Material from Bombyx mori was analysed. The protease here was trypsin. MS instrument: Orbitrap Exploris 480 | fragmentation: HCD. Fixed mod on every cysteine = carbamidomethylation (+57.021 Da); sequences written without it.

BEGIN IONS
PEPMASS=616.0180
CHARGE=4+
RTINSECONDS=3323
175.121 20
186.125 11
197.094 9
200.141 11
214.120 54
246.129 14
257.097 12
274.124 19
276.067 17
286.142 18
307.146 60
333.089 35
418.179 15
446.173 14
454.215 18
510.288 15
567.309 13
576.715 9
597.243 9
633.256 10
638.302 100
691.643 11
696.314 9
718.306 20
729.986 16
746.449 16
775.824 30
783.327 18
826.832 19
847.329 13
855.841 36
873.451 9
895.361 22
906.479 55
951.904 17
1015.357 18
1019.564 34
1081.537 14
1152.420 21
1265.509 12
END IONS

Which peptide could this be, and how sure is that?
LCDGILHCHDRSDEDPSFCK
Match probability: 0.99

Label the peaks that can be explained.
  246.129 a2
  274.124 b2
  286.142 DGI internal
  307.146 y2
  333.089 CDG internal
  418.179 a4
  446.173 b4
  454.215 y3
  597.243 y14^3+
  638.302 y5
  691.643 y17^3+
  729.986 y18^3+
  783.327 y19^3+
  826.832 y13^2+
  895.361 y14^2+
  951.904 y15^2+

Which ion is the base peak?
That peak, m/z 638.302, is y5: the last 5 residues (PSFCK), charge 1+.

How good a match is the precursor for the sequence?
Calculation gives m/z 616.0137, hence an error of +7.0 ppm.

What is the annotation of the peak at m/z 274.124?
Peak at m/z 274.124, assigned b2: the first 2 residues (LC), charge 1+.

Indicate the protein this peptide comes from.
Serine protease nudel (692672, A0A8R2C6P3), residues 1841 to 1860.